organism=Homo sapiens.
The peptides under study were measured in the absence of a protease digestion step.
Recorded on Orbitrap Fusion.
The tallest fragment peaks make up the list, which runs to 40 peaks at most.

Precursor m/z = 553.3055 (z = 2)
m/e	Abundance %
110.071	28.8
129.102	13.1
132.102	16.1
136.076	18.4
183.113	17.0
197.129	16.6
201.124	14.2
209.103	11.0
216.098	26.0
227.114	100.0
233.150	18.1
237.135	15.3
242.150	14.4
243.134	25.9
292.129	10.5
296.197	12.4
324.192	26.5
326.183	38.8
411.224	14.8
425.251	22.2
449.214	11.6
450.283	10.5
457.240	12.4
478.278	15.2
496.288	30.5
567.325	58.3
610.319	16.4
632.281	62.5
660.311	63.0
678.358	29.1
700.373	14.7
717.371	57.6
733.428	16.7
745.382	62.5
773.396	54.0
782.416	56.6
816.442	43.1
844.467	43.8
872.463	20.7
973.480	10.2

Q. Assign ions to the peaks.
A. 227.114 y2, 326.183 y3, 425.251 y4, 496.288 y5, 567.325 y6, 782.416 y8, 324.192 b3, 411.224 b4, 610.319 b6, 209.103 y2-H2O, 678.358 y7-NH3, 183.113 a2, 296.197 a3, 242.150 internal AAV, 110.071 imm. H

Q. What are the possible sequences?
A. [Gln->pyro-Glu]-QVISQAAVVHA
ID confidence: 0.99
Other candidates: -
Probably mixed in: REYPNLVTI (2+, m/z 552.81): 132.102 y1, 233.150 y2, 449.214 b3, 660.311 b5, 773.396 b6, 872.463 b7